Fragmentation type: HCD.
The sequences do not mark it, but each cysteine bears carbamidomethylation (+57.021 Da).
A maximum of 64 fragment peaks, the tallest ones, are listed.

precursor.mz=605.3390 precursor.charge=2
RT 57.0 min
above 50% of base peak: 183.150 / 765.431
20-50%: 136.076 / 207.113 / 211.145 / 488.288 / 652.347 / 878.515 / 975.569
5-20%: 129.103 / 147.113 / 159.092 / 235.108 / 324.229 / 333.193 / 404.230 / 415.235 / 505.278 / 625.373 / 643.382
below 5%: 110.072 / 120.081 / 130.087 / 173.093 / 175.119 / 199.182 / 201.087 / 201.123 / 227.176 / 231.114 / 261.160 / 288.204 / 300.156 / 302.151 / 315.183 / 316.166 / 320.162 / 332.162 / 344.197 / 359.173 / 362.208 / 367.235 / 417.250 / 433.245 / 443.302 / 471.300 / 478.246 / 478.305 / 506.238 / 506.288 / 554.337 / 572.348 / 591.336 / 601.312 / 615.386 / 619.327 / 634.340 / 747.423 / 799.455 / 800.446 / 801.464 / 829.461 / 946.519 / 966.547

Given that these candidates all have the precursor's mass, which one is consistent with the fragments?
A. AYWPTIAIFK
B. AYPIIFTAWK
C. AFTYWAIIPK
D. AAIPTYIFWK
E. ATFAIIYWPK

Select B (AYPIIFTAWK). The b and y ion matches total 5 for A, 11 for B, 2 for C, 2 for D and 3 for E.

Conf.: 0.99
Assignments: y(1)+ at 147.113, y(2)+ at 333.193, y(3)+ at 404.230, y(4)+ at 505.278, y(5)+ at 652.347, y(6)+ at 765.431, y(7)+ at 878.515, y(8)+ at 975.569, y(8)++ at 488.288, b(2)+ at 235.108, b(3)+ at 332.162, y(1)-H2O+ at 129.103, y(1)-NH3+ at 130.087, y(2)-H2O+ at 315.183, y(2)-NH3+ at 316.166, y(5)-H2O+ at 634.340, y(6)-H2O+ at 747.423, a(2)+ at 207.113, TA internal at 173.093, PI-CO internal at 183.150, II-CO internal at 199.182, PI internal at 211.145, II internal at 227.176, IF internal at 261.160, FTA-H2O internal at 302.151, FTA internal at 320.162, PII internal at 324.229, IFT-H2O internal at 344.197, TAW internal at 359.173, IFT internal at 362.208, IFTA internal at 433.245, PIIF internal at 471.300, FTAW internal at 506.238, PIIFT internal at 572.348, PIIFTA internal at 643.382, immonium F at 120.081, immonium Y at 136.076, immonium W at 159.092